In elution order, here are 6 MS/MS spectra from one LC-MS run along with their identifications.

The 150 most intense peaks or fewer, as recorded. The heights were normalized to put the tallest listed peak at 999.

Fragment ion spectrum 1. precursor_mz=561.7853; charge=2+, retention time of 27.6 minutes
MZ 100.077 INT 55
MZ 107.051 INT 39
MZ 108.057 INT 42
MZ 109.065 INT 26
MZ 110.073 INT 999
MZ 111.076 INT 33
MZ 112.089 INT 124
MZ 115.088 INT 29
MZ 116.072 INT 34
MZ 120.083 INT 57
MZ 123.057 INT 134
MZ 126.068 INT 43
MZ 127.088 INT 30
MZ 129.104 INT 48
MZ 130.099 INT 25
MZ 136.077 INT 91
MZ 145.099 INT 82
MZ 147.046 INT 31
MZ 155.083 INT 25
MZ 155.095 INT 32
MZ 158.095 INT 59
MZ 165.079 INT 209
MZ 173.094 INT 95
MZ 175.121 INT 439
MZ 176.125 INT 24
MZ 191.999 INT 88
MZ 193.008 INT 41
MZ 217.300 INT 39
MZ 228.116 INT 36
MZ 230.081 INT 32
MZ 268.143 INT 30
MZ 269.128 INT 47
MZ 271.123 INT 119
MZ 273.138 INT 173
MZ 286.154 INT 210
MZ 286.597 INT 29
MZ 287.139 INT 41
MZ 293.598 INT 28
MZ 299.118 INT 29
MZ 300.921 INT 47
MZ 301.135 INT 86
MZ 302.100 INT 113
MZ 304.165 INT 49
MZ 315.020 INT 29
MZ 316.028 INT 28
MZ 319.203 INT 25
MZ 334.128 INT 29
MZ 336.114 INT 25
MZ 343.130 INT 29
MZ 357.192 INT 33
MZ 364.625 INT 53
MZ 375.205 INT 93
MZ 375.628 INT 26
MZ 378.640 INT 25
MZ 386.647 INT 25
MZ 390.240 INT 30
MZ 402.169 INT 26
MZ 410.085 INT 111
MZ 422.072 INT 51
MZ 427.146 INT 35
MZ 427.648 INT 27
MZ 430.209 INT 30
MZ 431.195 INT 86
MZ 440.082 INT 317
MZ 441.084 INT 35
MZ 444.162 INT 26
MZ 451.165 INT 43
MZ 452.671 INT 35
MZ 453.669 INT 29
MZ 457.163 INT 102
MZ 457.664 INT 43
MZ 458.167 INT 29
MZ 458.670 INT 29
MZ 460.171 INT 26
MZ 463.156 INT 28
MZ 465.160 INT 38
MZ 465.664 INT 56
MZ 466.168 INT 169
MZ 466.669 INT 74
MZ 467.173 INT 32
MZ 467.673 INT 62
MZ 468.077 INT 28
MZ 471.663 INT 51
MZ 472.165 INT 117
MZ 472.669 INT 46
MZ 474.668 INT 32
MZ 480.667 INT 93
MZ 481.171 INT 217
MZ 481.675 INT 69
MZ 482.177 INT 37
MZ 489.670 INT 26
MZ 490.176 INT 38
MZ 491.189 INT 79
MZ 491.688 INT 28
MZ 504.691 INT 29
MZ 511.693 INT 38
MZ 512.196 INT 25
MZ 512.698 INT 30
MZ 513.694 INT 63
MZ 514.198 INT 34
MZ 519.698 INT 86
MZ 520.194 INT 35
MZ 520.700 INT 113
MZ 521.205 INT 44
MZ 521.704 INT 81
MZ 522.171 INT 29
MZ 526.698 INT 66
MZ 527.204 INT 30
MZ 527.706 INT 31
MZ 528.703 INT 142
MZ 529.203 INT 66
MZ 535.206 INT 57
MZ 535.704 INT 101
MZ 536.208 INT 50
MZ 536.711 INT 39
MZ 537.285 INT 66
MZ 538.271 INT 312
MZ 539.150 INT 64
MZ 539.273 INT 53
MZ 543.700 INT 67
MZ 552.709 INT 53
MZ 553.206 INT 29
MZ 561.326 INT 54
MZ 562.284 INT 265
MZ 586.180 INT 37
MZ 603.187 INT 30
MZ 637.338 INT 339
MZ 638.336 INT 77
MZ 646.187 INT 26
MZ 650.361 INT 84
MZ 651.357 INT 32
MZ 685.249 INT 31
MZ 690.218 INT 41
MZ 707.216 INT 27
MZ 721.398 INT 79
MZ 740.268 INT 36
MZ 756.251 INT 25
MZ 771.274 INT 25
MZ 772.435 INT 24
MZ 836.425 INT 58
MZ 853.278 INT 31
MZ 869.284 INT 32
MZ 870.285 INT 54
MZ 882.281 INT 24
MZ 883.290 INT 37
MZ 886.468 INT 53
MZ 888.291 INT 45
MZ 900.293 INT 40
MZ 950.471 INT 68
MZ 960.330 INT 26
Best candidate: ATNDALM(+15.99)ATAK
P(correct): 0.90
Calculated mass: 1121.5387 Da; Matched intensity: 7%
Peak assignments: 173.094 b2, 650.361 y6, 145.099 a2, 721.398 y7, 950.471 y9, 836.425 y8, 886.468 y9-CH4SO, 129.104 y1-H2O, 269.128 b3-H2O, 287.139 b3, 390.240 y4, 402.169 b4, 155.083 b2-H2O, 319.203 y3

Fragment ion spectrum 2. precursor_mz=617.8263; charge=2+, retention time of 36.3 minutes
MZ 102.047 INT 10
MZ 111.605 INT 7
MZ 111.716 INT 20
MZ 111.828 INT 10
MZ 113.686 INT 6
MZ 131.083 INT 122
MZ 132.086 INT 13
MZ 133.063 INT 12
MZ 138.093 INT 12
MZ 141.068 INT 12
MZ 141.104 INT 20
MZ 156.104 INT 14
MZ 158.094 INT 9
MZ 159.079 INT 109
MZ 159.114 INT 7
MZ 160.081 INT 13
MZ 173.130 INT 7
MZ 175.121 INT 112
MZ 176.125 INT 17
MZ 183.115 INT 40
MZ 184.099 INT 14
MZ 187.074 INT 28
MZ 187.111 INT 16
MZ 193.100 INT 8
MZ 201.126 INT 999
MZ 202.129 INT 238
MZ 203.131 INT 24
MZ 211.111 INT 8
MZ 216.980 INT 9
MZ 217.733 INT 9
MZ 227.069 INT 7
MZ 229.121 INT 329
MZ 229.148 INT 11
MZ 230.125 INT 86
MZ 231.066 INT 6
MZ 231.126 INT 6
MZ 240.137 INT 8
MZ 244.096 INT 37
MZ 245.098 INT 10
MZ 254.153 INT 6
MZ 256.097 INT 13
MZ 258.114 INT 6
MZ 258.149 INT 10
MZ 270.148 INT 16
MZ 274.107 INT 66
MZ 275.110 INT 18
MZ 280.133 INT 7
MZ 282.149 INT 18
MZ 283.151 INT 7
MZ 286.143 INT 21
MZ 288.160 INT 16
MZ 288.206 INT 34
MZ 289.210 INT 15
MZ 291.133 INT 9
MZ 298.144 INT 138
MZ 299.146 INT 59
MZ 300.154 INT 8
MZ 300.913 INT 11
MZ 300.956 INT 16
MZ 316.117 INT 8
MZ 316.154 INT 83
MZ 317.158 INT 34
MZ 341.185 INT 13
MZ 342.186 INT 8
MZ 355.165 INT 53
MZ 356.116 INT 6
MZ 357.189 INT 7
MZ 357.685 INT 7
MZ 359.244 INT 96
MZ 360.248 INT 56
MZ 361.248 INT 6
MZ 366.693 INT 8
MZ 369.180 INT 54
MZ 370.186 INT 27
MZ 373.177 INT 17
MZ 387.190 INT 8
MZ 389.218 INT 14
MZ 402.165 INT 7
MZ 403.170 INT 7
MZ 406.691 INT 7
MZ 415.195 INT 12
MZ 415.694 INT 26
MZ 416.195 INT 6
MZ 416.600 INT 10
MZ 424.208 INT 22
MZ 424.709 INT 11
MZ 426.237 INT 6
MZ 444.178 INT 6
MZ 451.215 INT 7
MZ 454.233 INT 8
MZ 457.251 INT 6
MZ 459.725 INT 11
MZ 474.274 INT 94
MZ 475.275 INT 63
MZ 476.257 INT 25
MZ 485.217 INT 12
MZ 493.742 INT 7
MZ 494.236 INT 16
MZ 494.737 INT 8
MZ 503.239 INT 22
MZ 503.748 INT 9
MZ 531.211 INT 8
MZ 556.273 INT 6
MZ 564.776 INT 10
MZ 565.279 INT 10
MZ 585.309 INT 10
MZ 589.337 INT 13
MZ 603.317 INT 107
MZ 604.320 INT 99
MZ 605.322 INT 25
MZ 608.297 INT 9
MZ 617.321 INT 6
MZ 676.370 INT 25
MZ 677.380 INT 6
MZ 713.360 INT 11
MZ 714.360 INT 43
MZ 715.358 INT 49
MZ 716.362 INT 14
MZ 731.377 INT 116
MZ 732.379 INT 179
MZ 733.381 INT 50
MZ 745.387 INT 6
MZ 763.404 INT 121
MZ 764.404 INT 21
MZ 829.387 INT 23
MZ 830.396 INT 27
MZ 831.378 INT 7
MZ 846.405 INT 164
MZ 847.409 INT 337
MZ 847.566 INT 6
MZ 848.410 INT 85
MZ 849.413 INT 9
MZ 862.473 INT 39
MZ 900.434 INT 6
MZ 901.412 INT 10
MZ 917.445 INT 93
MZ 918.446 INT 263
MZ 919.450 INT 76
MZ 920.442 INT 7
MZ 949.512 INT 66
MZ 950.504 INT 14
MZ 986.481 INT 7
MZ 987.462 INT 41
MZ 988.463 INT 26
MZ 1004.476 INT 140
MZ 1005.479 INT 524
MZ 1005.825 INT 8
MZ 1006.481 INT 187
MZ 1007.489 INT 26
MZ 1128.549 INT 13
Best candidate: ADVSVSSLSGGQK
P(correct): 0.90
Calculated mass: 1233.6201 Da; Matched intensity: 9%
Peak assignments: 763.404 y8, 159.079 a2, 949.512 y10, 355.165 b4-H2O, 862.473 y9, 187.074 b2, 476.257 y5, 676.370 y7, 286.143 b3, 764.404 y8 isotope, 373.177 b4, 389.218 y4, 589.337 y6, 160.081 a2 isotope, 258.149 a3, 454.233 b5-H2O, 745.387 y8-H2O, 677.380 y7 isotope
Likely co-fragmented peptide: DLSADQEDAIR, 2+, precursor 616.80. Ions: 175.121 y1, 229.121 b2, 288.206 y2, 316.154 b3, 359.244 y3, 387.190 b4, 474.274 y4, 603.317 y5, 731.377 y6, 846.405 y7, 917.445 y8, 1004.476 y9

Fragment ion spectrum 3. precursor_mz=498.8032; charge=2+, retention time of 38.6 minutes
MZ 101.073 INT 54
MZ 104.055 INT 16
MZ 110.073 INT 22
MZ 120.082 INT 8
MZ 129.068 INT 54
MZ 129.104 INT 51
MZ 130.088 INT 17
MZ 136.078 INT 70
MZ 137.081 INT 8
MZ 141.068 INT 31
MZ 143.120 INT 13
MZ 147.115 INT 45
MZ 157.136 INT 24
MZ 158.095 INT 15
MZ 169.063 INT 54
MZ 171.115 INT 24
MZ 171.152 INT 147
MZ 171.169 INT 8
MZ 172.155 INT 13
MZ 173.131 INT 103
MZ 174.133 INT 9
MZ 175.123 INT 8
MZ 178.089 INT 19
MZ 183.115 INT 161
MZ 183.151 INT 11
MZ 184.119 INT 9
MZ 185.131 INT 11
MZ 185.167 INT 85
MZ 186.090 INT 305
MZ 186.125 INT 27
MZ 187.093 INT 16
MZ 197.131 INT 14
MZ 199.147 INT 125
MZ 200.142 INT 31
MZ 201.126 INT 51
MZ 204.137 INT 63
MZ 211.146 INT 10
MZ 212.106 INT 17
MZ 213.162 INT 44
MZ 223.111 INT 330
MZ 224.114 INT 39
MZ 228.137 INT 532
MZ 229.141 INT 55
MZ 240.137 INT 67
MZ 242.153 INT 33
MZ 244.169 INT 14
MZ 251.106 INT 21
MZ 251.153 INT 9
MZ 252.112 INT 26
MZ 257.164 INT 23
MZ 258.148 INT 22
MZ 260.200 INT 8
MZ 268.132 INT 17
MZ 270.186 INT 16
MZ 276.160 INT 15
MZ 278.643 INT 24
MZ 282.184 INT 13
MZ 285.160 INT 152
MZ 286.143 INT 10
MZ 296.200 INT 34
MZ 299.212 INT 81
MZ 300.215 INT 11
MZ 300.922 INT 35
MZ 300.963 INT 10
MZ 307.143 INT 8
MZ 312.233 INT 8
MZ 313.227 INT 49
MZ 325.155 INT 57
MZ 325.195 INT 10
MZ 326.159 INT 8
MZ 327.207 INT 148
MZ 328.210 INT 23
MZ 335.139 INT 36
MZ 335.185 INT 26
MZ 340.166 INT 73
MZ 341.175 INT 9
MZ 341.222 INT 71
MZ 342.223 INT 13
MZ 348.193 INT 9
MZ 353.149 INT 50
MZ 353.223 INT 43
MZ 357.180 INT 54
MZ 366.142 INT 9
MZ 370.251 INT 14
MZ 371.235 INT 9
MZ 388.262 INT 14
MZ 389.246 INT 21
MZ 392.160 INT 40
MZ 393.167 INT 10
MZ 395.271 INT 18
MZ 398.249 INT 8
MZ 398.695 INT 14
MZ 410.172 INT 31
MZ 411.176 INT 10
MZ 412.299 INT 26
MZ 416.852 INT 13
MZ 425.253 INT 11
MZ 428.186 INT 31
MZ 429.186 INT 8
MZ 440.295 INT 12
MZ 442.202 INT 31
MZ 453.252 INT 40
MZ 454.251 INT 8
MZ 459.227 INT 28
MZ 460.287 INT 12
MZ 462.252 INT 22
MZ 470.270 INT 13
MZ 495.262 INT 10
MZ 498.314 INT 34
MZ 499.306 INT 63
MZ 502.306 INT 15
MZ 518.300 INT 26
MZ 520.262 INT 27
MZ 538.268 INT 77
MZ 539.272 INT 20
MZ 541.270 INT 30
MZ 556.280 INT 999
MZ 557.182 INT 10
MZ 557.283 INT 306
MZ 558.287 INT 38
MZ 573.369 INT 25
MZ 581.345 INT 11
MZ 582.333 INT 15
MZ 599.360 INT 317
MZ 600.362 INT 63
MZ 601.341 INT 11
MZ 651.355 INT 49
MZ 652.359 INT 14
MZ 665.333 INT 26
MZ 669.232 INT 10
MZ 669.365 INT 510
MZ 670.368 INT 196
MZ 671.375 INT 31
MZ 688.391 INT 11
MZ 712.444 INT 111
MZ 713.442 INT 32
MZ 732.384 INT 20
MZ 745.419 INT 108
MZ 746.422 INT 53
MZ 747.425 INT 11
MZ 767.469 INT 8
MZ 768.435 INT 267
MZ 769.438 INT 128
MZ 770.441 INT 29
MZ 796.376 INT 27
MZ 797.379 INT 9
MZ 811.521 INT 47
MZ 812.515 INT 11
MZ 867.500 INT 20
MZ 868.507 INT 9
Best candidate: ANVLPNQLK
P(correct): 0.98
Calculated mass: 995.5764 Da; Matched intensity: 17%
Peak assignments: 599.360 y5, 186.090 b2, 285.160 b3, 712.444 y6, 600.362 y5 isotope, 101.073 immonium Q, 169.063 b2-NH3, 129.104 y1-H2O, 811.521 y7, 147.115 y1, 713.442 y6 isotope, 257.164 a3, 268.132 b3-NH3, 130.088 y1-NH3, 187.093 b2 isotope, 502.306 y4, 158.095 a2, 582.333 y5-NH3, 388.262 y3, 370.251 y3-H2O, 371.235 y3-NH3, 398.249 b4, 260.200 y2

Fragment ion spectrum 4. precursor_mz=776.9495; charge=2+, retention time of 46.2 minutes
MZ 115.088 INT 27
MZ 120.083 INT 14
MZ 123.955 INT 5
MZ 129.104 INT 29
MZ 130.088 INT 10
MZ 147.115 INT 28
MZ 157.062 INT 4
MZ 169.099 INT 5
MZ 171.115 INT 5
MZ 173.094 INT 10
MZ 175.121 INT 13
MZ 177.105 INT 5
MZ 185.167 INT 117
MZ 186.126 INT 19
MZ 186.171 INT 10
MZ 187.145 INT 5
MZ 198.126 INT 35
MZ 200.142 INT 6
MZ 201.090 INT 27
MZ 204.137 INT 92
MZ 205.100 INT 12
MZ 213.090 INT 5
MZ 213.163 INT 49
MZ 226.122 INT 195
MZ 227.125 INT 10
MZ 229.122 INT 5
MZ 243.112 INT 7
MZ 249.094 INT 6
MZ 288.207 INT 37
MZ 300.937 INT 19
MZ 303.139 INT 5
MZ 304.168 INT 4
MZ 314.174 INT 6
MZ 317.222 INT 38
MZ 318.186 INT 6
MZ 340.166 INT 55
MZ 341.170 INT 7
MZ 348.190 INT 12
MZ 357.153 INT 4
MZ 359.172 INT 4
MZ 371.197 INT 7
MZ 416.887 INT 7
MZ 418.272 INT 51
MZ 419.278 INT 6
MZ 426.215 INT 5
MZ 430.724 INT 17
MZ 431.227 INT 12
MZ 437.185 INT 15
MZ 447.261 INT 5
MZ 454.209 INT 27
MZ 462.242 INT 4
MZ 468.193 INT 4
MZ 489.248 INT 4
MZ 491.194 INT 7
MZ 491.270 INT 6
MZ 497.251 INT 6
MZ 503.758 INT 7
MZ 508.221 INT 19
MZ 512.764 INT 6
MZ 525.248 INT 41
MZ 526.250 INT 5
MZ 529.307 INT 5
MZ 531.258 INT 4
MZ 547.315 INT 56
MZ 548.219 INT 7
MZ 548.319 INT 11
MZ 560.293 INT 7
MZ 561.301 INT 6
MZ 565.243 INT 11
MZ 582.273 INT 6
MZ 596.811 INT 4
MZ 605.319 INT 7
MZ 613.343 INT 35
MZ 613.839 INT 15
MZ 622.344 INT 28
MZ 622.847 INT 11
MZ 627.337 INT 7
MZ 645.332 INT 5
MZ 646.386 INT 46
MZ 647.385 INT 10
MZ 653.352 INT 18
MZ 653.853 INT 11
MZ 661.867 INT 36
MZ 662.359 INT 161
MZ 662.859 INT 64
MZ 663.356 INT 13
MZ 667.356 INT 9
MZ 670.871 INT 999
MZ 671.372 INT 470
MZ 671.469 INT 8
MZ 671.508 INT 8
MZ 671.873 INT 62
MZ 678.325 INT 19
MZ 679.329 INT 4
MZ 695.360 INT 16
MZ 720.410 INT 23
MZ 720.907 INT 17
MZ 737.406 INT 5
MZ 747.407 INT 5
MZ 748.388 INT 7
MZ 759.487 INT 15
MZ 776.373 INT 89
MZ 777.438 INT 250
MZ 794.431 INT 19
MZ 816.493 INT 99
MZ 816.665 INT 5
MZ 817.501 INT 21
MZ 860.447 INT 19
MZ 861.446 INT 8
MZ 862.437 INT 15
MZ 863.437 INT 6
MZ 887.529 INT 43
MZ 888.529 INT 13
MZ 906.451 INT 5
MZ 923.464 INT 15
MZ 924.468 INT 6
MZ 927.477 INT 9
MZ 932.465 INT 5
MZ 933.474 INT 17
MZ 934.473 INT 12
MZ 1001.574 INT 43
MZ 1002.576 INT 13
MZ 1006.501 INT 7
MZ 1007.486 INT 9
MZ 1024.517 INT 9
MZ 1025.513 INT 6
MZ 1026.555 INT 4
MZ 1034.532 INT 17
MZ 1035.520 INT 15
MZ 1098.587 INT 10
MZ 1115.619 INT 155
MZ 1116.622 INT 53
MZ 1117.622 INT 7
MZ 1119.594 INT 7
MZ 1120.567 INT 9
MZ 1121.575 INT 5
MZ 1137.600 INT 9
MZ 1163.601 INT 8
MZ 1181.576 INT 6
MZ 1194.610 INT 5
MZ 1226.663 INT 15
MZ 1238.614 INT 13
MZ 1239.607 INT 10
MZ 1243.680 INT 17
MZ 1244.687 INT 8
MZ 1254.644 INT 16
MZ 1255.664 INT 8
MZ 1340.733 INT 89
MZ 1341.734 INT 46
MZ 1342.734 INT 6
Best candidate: IVPQNNAGLVETLGK
P(correct): 0.99
Calculated mass: 1551.8621 Da; Matched intensity: 75%
Peak assignments: 670.871 y13++, 671.372 y13++ isotope, 226.122 int. PQ, 662.359 y13-NH3++, 1115.619 y11, 185.167 a2, 816.493 y8, 204.137 y2, 1340.733 y13, 662.859 y13-NH3++ isotope, 671.873 y13++ 2nd isotope, 547.315 y5, 340.166 int. PQN, 1116.622 y11 isotope, 418.272 y4, 213.163 b2, 1341.734 y13 isotope, 646.386 y6, 887.529 y9, 1001.574 y10, 525.248 int. PQNNA, 317.222 y3, 661.867 y13-H2O++, 198.126 int. PQ-CO, 613.343 y12-H2O++, 129.104 y1-H2O, 622.344 y12++, 147.115 y1, 454.209 int. PQNN, 720.410 y14++, 817.501 y8 isotope, 794.431 b8, 186.126 y2-H2O, 1243.680 y12, 720.907 y14++ isotope, 613.839 y12-H2O++ isotope, 1226.663 y12-NH3, 1002.576 y10 isotope, 888.529 y9 isotope, 663.356 y13-NH3++ 2nd isotope, 622.847 y12++ isotope, 548.319 y5 isotope, 1098.587 y11-NH3, 647.385 y6 isotope, 186.171 a2 isotope, 130.088 y1-NH3, 227.125 int. PQ isotope, 1244.687 y12 isotope, 341.170 int. PQN isotope, 243.112 int. QN, 1117.622 y11 2nd isotope, 582.273 int. PQNNAG, 1342.734 y13 2nd isotope, 419.278 y4 isotope, 229.122 int. VE, 737.406 b7, 526.250 int. PQNNA isotope, 171.115 int. GL, 529.307 y5-H2O
Likely co-fragmented peptide: AELGFTADSVNVSNK, 2+, precursor 776.40. Ions: 201.090 b2, 314.174 b3, 348.190 y3, 371.197 b4, 447.261 y4, 747.407 y7, 862.437 y8, 933.474 y9, 1034.532 y10, 1238.614 y12

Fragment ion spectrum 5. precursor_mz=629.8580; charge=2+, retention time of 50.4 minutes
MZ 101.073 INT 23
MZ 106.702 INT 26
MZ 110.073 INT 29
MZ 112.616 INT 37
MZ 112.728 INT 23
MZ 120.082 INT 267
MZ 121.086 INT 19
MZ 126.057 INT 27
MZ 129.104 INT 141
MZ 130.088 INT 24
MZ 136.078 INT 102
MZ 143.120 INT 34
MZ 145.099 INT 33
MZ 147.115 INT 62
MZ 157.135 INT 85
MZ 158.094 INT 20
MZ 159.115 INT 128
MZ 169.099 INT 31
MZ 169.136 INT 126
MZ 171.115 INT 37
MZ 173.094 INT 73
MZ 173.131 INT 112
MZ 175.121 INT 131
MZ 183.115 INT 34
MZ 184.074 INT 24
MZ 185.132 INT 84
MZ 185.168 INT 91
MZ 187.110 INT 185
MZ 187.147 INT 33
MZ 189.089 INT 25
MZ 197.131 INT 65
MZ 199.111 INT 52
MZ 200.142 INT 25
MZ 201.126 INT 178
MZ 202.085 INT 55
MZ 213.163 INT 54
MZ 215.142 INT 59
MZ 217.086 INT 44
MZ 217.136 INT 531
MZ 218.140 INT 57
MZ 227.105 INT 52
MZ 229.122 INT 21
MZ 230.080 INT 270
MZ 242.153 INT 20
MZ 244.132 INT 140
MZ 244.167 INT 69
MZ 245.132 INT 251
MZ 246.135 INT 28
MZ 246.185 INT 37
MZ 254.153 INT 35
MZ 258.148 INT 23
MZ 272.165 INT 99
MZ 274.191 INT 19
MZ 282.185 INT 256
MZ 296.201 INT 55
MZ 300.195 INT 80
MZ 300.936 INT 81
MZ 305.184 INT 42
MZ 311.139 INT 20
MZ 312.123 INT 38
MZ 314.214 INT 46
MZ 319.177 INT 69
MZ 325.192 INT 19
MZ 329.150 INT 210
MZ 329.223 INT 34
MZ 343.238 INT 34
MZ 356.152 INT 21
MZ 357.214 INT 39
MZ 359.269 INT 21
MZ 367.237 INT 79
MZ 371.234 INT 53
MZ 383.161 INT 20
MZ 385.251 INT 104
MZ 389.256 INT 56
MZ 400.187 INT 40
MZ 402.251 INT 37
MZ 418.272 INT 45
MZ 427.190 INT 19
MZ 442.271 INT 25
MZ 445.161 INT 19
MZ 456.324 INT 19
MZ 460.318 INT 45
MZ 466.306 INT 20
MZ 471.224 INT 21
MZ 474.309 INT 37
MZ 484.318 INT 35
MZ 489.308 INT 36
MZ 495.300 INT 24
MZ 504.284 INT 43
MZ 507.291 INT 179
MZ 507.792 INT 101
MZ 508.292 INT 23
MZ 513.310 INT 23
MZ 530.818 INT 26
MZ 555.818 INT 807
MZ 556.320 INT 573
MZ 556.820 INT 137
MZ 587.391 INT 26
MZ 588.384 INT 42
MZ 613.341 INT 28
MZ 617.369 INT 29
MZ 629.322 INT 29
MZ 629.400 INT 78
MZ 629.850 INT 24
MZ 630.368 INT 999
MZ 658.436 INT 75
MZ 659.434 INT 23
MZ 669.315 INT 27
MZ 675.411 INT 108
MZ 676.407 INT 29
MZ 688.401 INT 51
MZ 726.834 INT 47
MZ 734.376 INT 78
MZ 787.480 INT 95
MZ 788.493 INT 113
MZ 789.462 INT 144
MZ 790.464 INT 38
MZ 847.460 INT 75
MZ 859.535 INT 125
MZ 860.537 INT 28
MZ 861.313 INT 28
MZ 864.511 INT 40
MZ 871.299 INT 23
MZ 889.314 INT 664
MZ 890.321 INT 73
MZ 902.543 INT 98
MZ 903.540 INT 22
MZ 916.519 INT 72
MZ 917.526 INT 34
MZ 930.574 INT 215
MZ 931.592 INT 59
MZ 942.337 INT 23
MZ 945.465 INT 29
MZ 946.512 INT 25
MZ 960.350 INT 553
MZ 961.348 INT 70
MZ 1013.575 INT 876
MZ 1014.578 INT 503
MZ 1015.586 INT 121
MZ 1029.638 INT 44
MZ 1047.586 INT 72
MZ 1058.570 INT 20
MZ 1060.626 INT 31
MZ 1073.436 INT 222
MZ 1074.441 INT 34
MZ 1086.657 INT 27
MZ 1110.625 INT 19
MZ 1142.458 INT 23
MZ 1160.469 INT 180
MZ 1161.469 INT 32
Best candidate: NDVAALSVAIASK
P(correct): 0.90
Calculated mass: 1257.6929 Da; Matched intensity: 12%
Peak assignments: 230.080 b2, 930.574 y10, 329.150 b3, 129.104 y1-H2O, 859.535 y9, 788.493 y8, 675.411 y7, 147.115 y1, 202.085 a2, 418.272 y4, 1029.638 y11, 305.184 y3, 588.384 y6, 400.187 b4, 312.123 b3-NH3, 489.308 y5, 860.537 y9 isotope, 130.088 y1-NH3, 471.224 b5, 311.139 b3-H2O, 383.161 b4-NH3
Likely co-fragmented peptide: FPPEEALTVVR, 2+, precursor 629.35. Ions: 175.121 y1, 245.132 b2, 274.191 y2, 474.309 y4, 587.391 y5, 658.436 y6, 787.480 y7, 916.519 y8, 1013.575 y9, 1110.625 y10

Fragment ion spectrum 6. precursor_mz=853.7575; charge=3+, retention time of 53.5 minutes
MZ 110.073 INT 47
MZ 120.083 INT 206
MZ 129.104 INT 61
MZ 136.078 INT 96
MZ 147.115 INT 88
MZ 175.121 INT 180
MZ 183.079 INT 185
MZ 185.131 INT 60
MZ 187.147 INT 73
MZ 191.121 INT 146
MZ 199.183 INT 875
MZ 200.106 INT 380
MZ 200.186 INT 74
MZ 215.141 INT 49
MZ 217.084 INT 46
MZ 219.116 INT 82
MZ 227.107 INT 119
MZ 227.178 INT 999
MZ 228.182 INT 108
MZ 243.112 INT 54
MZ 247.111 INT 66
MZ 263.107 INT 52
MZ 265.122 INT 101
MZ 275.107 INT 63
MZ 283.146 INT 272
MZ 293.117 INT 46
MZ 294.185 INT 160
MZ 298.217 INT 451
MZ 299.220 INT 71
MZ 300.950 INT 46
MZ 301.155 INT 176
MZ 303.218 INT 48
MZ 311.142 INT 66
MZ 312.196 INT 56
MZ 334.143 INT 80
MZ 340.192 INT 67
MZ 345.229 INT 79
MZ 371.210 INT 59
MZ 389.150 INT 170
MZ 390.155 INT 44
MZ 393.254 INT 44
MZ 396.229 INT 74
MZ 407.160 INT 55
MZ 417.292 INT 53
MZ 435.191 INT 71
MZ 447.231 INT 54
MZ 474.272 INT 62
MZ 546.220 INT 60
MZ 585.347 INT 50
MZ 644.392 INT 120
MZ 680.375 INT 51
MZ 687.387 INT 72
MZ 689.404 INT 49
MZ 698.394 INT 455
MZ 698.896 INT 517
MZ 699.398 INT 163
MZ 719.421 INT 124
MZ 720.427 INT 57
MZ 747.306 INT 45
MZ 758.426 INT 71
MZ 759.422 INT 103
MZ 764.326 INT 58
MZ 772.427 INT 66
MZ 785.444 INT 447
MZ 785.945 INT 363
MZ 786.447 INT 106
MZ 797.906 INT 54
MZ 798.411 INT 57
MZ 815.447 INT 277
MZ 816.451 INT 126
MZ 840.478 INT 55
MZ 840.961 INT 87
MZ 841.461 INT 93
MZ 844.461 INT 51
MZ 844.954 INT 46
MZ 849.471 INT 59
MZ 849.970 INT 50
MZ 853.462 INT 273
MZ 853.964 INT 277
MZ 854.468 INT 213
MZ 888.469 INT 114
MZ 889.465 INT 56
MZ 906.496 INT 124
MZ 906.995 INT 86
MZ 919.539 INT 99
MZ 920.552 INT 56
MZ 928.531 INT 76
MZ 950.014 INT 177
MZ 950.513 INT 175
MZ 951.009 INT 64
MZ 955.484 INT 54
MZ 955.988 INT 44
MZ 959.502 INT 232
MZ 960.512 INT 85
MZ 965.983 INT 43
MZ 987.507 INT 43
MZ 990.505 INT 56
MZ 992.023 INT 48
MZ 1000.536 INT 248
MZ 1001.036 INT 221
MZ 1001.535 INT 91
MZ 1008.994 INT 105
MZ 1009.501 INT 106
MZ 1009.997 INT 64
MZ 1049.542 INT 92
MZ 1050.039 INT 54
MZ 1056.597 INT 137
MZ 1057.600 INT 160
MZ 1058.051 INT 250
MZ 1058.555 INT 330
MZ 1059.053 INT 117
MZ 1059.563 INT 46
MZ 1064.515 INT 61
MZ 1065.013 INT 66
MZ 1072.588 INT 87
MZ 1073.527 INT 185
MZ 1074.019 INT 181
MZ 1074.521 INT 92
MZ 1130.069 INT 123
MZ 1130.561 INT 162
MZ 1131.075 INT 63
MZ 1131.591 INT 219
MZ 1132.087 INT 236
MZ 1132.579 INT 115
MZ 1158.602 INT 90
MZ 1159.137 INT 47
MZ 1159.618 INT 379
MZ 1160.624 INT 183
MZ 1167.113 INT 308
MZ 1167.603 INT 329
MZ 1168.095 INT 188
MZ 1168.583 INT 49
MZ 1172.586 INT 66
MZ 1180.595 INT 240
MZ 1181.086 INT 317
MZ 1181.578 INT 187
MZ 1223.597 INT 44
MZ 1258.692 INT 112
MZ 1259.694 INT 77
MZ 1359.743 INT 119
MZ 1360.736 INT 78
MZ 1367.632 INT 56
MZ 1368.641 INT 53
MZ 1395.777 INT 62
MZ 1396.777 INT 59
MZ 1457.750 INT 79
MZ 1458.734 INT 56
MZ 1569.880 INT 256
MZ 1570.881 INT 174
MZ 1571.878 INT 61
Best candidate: AQTIESSTFHGDLDELGANVEGLR
P(correct): 0.99
Calculated mass: 2558.2249 Da; Matched intensity: 18%
Peak assignments: 200.106 b2, 815.447 y8, 283.146 b3-H2O, 1180.595 y22++, 120.083 immonium F, 183.079 b2-NH3, 1073.527 y20++, 175.121 y1, 301.155 b3, 1130.561 y21++ isotope, 816.451 y8 isotope, 1130.069 y21++, 1009.501 y19++ isotope, 1008.994 y19++, 1457.750 y14, 345.229 y3, 928.531 y9, 396.229 b4-H2O, 687.387 y6, 758.426 y7, 1065.013 y20-H2O++ isotope, 1009.997 y19++ 2nd isotope, 474.272 y4, 1064.515 y20-H2O++, 798.411 y15++ isotope, 797.906 y15++, 243.112 int. GAN, 110.073 immonium H

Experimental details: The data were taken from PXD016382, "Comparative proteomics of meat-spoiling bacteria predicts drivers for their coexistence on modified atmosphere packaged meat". Sample conditions: material: bacterial cells; medium: meat simulation medium; time: exponential growth phase. The proteins underwent trypsin digestion. Measured on Q Exactive HF-X (HCD).